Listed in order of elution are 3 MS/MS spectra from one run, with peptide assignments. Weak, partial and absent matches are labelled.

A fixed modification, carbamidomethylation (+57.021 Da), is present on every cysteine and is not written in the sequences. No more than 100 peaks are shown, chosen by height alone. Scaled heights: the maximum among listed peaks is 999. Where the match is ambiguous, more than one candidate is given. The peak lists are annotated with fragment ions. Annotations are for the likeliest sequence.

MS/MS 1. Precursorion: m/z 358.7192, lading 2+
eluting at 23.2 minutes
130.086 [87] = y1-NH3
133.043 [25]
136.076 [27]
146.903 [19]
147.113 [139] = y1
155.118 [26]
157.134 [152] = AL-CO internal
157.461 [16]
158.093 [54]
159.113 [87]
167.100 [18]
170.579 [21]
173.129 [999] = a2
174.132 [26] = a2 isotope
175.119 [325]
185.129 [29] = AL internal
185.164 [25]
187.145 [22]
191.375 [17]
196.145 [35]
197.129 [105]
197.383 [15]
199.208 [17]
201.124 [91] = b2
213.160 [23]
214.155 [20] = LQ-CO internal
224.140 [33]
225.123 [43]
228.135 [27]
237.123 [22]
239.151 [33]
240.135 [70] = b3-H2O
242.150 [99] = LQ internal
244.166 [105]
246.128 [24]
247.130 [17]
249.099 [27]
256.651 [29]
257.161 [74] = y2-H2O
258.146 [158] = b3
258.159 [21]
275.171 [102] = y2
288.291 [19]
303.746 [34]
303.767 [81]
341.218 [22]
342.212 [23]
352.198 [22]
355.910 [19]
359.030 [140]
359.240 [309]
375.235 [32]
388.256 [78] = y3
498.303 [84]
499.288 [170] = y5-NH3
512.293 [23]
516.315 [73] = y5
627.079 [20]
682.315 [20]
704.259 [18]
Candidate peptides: {"LSGALQK": "45%", "ISGALQK": "45%"}
I/L variants: identical fragment masses.

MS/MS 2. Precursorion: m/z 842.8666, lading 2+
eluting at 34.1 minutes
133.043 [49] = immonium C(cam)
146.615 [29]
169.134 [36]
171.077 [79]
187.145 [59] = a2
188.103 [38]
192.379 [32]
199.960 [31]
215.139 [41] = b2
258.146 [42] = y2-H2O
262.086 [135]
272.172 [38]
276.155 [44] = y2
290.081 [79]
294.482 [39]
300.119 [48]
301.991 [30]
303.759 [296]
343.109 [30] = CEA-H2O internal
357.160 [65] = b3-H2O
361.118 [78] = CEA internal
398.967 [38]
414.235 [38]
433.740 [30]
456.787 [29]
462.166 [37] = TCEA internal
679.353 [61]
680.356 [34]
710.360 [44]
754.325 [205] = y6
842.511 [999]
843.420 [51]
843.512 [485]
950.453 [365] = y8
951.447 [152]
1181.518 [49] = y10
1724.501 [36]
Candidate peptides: {"ITCEACPVGYEEEK": "90%"}
Modified residues: only the fixed ones
Error: +3.9 ppm
Matched intensity: 27%

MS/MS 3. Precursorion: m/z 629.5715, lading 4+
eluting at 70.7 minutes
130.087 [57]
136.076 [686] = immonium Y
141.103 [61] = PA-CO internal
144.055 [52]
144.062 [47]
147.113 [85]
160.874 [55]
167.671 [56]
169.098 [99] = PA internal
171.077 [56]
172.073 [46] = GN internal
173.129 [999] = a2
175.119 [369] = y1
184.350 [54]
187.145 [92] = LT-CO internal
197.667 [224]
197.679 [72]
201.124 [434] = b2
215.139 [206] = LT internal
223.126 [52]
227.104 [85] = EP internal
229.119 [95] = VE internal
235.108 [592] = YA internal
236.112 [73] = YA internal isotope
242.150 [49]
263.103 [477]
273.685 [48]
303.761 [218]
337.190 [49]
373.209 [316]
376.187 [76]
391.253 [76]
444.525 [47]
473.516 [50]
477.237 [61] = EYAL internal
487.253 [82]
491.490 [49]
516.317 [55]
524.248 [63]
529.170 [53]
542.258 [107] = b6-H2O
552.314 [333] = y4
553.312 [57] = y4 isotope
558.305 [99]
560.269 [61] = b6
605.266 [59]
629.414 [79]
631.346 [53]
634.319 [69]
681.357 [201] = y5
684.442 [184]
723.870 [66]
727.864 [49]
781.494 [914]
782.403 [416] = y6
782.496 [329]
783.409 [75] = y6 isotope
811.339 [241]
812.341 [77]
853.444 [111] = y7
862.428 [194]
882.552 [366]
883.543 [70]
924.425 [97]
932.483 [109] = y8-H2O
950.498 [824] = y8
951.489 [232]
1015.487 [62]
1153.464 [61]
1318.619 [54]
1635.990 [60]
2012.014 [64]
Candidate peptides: {"TVSGNTVEYALTSLEPATEYTLR": "90%"}
Modified residues: none
Error: +3.1 ppm
Matched intensity: 51%
Apparently also in the isolation window: EHLQDMGLVDLFNPEK (3+, m/z 628.98): y1 147.11, y3 373.21, y4 487.25, y5 634.32, b7 811.34, y7 862.43, b8 924.43

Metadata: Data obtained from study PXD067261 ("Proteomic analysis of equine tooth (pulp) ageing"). Taxonomy: Equus caballus. The enzyme used for digestion was trypsin. The measurements were made on Q Exactive HF.